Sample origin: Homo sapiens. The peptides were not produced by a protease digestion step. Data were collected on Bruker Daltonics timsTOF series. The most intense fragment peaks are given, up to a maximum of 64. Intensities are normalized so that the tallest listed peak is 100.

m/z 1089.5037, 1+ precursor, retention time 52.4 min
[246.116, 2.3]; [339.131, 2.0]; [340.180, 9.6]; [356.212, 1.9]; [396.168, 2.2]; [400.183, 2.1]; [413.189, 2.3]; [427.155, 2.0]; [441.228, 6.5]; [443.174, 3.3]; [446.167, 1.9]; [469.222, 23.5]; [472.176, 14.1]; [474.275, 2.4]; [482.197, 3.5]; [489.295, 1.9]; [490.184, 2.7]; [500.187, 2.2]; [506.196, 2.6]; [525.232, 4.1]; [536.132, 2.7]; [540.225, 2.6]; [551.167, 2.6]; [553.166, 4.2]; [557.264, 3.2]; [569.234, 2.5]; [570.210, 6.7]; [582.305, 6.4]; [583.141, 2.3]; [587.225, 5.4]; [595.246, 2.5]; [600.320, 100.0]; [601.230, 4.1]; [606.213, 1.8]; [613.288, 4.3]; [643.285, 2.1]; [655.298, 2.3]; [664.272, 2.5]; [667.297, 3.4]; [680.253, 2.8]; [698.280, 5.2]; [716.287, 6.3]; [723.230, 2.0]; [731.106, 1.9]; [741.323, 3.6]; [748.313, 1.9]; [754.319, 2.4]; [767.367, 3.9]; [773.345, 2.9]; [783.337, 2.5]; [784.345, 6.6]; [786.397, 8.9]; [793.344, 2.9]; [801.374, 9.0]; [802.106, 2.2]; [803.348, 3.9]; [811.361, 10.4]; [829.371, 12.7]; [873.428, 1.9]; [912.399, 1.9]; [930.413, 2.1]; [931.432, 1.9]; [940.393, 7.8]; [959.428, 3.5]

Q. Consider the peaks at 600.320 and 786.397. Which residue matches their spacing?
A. The spacing comes out at 186.077. That corresponds to tryptophan (W), residue mass 186.079.

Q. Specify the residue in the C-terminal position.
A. L/I, that is, leucine or isoleucine.

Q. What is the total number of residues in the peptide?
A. It has 9 residues.

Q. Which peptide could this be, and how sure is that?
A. SESWPELEL
P(correct): 99%

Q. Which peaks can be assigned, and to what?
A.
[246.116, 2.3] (?); [339.131, 2.0] (?); [340.180, 9.6] (int(PEL)); [356.212, 1.9] (y3-H2O); [396.168, 2.2] (?); [400.183, 2.1] (?); [413.189, 2.3] (?); [427.155, 2.0] (?); [441.228, 6.5] (?); [443.174, 3.3] (?); [446.167, 1.9] (?); [469.222, 23.5] (int(PELE)); [472.176, 14.1] (b4-H2O); [474.275, 2.4] (?); [482.197, 3.5] (?); [489.295, 1.9] (?); [490.184, 2.7] (b4); [500.187, 2.2] (?); [506.196, 2.6] (?); [525.232, 4.1] (?); [536.132, 2.7] (?); [540.225, 2.6] (?); [551.167, 2.6] (?); [553.166, 4.2] (?); [557.264, 3.2] (?); [569.234, 2.5] (b5-H2O); [570.210, 6.7] (?); [582.305, 6.4] (y5-H2O); [583.141, 2.3] (?); [587.225, 5.4] (b5); [595.246, 2.5] (?); [600.320, 100.0] (y5); [601.230, 4.1] (?); [606.213, 1.8] (?); [613.288, 4.3] (?); [643.285, 2.1] (?); [655.298, 2.3] (?); [664.272, 2.5] (?); [667.297, 3.4] (?); [680.253, 2.8] (?); [698.280, 5.2] (b6-H2O); [716.287, 6.3] (b6); [723.230, 2.0] (?); [731.106, 1.9] (?); [741.323, 3.6] (?); [748.313, 1.9] (?); [754.319, 2.4] (?); [767.367, 3.9] (?); [773.345, 2.9] (?); [783.337, 2.5] (?); [784.345, 6.6] (?); [786.397, 8.9] (y6); [793.344, 2.9] (?); [801.374, 9.0] (a7); [802.106, 2.2] (?); [803.348, 3.9] (?); [811.361, 10.4] (b7-H2O); [829.371, 12.7] (b7); [873.428, 1.9] (y7); [912.399, 1.9] (?); [930.413, 2.1] (?); [931.432, 1.9] (?); [940.393, 7.8] (b8-H2O); [959.428, 3.5] (?)

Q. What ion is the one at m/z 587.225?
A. The ion observed at m/z 587.225 is b5. It represents the first 5 residues (SESWP), charge 1+.

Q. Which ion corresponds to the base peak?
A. Assignment for m/z 600.320: y5, i.e. the last 5 residues (PELEL), charge 1+.

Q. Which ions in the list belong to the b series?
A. b4, b5, b6 and b7.

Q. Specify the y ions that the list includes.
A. y5, y6 and y7.